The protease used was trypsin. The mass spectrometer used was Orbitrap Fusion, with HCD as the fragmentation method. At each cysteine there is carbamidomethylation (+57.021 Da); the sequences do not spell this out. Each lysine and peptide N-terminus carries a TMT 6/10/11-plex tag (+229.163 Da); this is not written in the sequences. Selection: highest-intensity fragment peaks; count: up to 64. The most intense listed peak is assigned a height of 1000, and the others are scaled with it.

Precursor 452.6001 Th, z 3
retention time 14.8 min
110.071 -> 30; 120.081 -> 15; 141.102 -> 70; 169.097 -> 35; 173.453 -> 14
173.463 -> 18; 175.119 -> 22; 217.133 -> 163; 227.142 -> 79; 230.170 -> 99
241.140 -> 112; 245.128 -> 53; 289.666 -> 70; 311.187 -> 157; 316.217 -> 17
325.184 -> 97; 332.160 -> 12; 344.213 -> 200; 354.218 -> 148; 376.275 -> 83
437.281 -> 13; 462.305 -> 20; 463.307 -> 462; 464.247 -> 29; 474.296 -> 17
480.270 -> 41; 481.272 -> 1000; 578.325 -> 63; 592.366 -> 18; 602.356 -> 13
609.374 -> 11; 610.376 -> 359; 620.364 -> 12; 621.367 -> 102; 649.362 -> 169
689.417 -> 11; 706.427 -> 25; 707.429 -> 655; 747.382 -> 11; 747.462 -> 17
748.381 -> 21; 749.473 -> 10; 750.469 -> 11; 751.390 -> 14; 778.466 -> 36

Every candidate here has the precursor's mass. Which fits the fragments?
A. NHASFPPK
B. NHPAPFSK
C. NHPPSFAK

B

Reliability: confident
Peak annotations: 481.27: b2+ | 707.43: y4+ | 463.31: y2+ | 610.38: y3+ | 344.21: b1+ | 649.36: b4+ | 217.13: internal PF-CO | 354.22: y4++ | 241.14: b2++ | 621.37: a4+ | 230.17: intact tag | 325.18: b4++ | 376.28: y1+ | 289.67: b3++ | 141.10: internal PA-CO | 578.33: b3+ | 245.13: internal PF | 778.47: y5+ | 169.10: internal PA | 110.07: immonium H | 464.25: b2-NH3+ | 592.37: y3-H2O+ | 316.22: a1+ | 120.08: immonium F | 332.16: internal PFS | 689.42: y4-H2O+